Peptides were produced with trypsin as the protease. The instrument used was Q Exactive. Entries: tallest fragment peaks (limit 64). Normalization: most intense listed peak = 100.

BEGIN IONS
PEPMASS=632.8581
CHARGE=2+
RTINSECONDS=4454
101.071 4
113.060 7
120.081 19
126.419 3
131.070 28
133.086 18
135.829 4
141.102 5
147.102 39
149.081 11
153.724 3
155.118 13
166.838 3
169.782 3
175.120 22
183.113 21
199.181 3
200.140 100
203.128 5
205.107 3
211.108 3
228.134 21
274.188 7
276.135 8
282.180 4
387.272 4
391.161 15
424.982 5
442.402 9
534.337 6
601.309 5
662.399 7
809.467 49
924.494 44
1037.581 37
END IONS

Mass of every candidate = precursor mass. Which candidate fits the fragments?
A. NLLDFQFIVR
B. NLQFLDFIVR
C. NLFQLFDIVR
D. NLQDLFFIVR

A fits best. Ion matches (b and y): 9 for A, 6 for B, 5 for C and 6 for D.

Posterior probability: 99%
Ions assigned: 101.07 -> imm. Q; 120.08 -> imm. F; 175.12 -> y1; 200.14 -> a2; 211.11 -> b2-NH3; 228.13 -> b2; 274.19 -> y2; 276.14 -> internal FQ; 387.27 -> y3; 391.16 -> internal DFQ; 534.34 -> y4; 662.40 -> y5; 809.47 -> y6; 924.49 -> y7; 1037.58 -> y8